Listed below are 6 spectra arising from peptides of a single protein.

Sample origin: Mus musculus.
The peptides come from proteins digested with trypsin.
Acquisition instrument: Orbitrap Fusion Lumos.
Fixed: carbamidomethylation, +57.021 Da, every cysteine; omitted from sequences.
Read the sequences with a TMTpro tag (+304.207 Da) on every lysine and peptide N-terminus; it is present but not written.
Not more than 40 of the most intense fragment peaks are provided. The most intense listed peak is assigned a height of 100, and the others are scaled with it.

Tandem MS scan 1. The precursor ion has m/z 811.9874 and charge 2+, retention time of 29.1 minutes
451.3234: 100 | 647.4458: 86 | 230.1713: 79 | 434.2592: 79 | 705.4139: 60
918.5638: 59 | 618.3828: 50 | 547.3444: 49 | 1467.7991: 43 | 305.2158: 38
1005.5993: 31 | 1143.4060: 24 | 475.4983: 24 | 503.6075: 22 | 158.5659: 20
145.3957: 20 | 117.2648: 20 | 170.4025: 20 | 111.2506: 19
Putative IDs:
1) EIASPSSPVK | 0.99
Peak labels: 451.32 y1; 647.45 y3; 434.26 b1; 705.41 b4; 918.56 y6; 618.38 b3; 547.34 b2; 305.22 cleaved tag; 1005.60 y7

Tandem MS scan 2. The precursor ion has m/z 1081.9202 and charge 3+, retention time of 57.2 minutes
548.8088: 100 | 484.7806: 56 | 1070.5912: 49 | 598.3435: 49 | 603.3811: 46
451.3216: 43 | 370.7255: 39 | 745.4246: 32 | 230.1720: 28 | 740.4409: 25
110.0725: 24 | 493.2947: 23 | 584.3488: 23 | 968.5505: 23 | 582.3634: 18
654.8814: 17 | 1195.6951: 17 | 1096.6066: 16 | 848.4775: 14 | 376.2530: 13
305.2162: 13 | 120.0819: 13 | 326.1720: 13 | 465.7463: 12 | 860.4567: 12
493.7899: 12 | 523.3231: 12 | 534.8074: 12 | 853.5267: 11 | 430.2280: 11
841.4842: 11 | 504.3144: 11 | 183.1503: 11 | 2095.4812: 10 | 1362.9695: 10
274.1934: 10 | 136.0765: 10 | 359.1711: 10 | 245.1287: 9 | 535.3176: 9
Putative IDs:
1) AQVHLDQVITSPFNTAFPLDYMK | 0.99
Peak labels: 548.81 b7(2+); 484.78 b6(2+); 1070.59 y6; 598.34 b8(2+); 603.38 b3; 451.32 y1; 370.73 b4(2+); 745.42 y3; 740.44 b4; 110.07 immonium H; 968.55 b6; 582.36 y2; 654.88 b9(2+); 1096.61 b7; 376.25 b1; 305.22 cleaved tag; 120.08 immonium F; 326.17 int. PLD; 860.46 y4; 853.53 b5; 504.31 b2; 136.08 immonium Y; 359.17 int. PFN; 245.13 int. PF

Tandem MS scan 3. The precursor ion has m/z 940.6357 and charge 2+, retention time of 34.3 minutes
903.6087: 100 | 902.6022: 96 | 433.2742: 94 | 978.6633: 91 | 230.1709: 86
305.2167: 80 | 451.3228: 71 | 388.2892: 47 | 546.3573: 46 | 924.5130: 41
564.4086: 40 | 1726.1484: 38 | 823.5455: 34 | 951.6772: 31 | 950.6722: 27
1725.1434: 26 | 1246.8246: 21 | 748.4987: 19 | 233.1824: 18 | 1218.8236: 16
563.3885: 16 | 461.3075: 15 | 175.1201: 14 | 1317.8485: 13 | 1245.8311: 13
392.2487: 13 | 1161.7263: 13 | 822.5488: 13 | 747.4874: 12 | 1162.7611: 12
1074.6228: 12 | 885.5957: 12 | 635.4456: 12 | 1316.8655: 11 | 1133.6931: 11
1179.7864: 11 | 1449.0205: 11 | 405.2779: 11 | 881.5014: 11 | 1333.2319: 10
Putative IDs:
1) QLKPGLAIK | 0.99
Peak labels: 903.61 y6 M+1; 902.60 y6; 433.27 b1; 978.66 b3; 305.22 cleaved tag; 451.32 y1; 546.36 b2; 564.41 y2; 951.68 a3 M+1; 950.67 a3; 1245.83 b6; 635.45 y3; 1316.87 b7; 405.28 a1

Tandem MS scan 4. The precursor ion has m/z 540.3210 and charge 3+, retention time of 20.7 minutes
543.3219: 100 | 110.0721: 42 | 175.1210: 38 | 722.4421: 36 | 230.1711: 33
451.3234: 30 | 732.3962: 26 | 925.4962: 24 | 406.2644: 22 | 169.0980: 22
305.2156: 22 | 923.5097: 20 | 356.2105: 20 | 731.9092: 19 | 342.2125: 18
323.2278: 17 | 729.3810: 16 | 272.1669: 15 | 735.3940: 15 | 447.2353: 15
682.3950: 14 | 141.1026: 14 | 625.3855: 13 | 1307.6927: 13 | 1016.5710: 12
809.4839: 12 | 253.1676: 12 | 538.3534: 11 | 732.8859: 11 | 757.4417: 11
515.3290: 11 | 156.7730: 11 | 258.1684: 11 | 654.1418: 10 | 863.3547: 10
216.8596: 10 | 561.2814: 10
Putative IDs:
1) THPAVSPSSK | 0.99
Peak labels: 543.32 b2; 110.07 immonium H; 722.44 y4; 451.32 y1; 406.26 b1; 169.10 int. PA; 305.22 cleaved tag; 356.21 b4(2+); 272.17 b2(2+); 141.10 int. PA-28; 625.39 y3; 809.48 y5; 538.35 y2; 515.33 a2

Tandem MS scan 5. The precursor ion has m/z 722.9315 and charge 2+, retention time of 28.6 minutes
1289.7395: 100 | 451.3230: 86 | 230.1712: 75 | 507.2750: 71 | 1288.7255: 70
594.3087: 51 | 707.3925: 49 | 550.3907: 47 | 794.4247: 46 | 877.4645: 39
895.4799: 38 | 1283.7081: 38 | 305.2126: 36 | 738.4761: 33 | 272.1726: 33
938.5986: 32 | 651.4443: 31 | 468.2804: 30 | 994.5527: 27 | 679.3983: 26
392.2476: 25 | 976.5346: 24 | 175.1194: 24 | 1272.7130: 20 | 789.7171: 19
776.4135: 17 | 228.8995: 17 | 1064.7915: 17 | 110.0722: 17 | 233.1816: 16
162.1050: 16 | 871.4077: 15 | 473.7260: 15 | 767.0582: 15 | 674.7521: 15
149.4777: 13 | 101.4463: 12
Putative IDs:
1) SDSLSTVK | 0.99
Peak labels: 451.32 y1; 507.28 b2; 594.31 b3; 707.39 b4; 550.39 y2; 794.42 b5; 877.46 b6-18; 895.48 b6; 738.48 y4; 938.60 y6; 651.44 y3; 994.55 b7; 679.40 a4; 392.25 b1; 976.53 b7-18; 776.41 b5-18

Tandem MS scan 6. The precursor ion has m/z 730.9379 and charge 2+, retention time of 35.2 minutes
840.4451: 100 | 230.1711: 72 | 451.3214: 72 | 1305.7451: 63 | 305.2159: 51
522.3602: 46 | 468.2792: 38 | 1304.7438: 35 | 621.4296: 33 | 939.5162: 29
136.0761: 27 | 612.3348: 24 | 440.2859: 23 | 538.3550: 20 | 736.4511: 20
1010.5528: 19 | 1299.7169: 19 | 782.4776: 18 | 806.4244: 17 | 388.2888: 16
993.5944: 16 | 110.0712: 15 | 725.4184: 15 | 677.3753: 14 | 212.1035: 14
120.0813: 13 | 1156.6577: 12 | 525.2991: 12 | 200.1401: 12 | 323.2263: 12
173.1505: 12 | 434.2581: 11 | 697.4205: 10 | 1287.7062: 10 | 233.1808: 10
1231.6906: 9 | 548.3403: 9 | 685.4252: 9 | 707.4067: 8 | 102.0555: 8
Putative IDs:
1) YGSLDVAK | 0.99
Peak labels: 840.45 b5; 451.32 y1; 305.22 cleaved tag; 522.36 y2; 468.28 b1; 621.43 y3; 939.52 b6; 136.08 immonium Y; 612.33 b3; 440.29 a1; 736.45 y4; 1010.55 b7; 993.59 y7; 725.42 b4; 525.30 b2; 697.42 a4; 707.41 b4-18

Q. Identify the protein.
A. Ankyrin-2 (Ank2, Q8C8R3).